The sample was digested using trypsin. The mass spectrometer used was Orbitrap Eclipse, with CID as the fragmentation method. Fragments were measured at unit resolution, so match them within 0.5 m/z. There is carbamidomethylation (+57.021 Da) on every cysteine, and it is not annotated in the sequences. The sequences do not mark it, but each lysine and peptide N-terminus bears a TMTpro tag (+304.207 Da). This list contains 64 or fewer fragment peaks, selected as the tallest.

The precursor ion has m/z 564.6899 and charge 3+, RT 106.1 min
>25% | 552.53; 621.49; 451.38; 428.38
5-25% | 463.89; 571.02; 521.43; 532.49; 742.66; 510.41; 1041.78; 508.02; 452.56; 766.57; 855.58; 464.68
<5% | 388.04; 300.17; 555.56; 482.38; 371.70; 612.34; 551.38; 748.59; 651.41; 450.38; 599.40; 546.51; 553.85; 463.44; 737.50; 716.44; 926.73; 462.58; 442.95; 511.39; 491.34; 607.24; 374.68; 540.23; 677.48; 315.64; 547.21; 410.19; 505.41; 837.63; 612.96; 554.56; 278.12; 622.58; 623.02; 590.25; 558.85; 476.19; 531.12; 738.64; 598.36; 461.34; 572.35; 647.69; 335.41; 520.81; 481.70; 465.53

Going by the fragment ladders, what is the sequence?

The 3+ precursor ion, m/z 564.6899, has neutral mass 1691.048 Da.

From a start of water plus a proton (19.018), the y ions read from the C-terminal end:
y1 451.38: +432.36 = K(+304.21)
y2 552.53: +101.15 = T
y3 651.41: +98.88 = V
y4 766.57: +115.16 = D
From the last y ion up to MH+: 925.49 = an unassigned stretch

b series, N-terminal residue first, counted from a proton (1.007):
b? 742.66: +741.65 = an unassigned stretch
b? 855.58: +112.92 = L/I
b? 1041.78: +186.20 = a gap that could be W, or A + D, or E + G, or S + V
MH+ - H2O - last b ion: 632.26 = an unassigned stretch

From b 855.58, y 766.57 and the neutral mass: 70.91 = A

Together the steps give (741.65 Da)LADVTK, with each open stretch written as its mass. L stands for leucine or isoleucine, which have the same mass.

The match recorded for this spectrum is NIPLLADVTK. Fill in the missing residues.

[TMTpro]-NIPL accounts for the 741.65 gap (calc. 741.471).
Whole peptide: calculated 1691.048 Da, measured 1691.048.

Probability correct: 0.99
Peak annotations:
552.53 y2
621.49 b9^2
451.38 y1
428.38 b5^2
463.89 b6^2
571.02 b8^2
521.43 b7^2
532.49 b2 or y7^2
742.66 b4
1041.78 b7
452.56 y1 13C
766.57 y4
855.58 b5
748.59 y4-18
651.41 y3